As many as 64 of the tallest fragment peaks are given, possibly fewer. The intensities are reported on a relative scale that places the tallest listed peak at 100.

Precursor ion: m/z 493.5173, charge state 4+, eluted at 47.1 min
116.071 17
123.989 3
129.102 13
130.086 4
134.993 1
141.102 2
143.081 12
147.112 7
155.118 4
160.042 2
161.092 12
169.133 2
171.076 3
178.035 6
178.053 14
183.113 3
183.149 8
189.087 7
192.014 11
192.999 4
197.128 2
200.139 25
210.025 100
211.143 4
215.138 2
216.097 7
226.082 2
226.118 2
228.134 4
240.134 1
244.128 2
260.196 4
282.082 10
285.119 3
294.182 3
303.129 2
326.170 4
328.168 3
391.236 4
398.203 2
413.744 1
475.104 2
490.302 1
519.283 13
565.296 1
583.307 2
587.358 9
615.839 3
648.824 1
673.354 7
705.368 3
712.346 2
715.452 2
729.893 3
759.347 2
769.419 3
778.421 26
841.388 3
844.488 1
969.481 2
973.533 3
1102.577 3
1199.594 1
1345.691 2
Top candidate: STNIPIDKEEEKPVMLK
Conf.: 99%
Modifications: none | Elemental formula: C86H147N21O29S | Theoretical neutral mass: 1970.0394 Da | Bond coverage: 15 of 16
Fragment ions: 147.11 is y1+ +K; 260.20 is y2+ +L; 391.24 is y3+ +M; 490.30 is y4+ +V; 587.36 is y5+ +P; 294.18 is y5++; 715.45 is y6+ +K; 844.49 is y7+ +E; 973.53 is y8+ +E; 1102.58 is y9+ +E; 615.84 is y10++ +K; 1345.69 is y11+ +D; 673.35 is y11++; 729.89 is y12++ +I; 778.42 is y13++ +P; 519.28 is y13+++; 189.09 is b2+ +ST; 303.13 is b3+ +N; 129.10 is y1-H2O+; 130.09 is y1-NH3+; 413.74 is y7-H2O++; 769.42 is y13-H2O++; 171.08 is b2-H2O+; 285.12 is b3-H2O+; 398.20 is b4-H2O+; 161.09 is a2+; 326.17 is PID internal; 328.17 is PVM internal; 583.31 is PIDKE internal; 712.35 is PIDKEE internal

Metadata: The sample derives from Sus scrofa domesticus. Native AMPA receptor complexes were purified from pig cerebellar synaptosomes with a GluA4-selective nanobody and analysed by label-free semi-quantitative proteomics to define core subunit and auxiliary subunit (TARP) composition. Triplicate purifications compared digitonin solubilisation, solubilisation with LMNG, and digitonin solubilisation after immunodepletion of GluA2. Experimental condition: material: cerebellar synaptosome AMPA receptor complexes; treatment: GluA4 nanobody (Nb74) pull-down. Protease for the digest: trypsin. Tandem mass spectra were obtained on Q Exactive Plus by means of HCD fragmentation.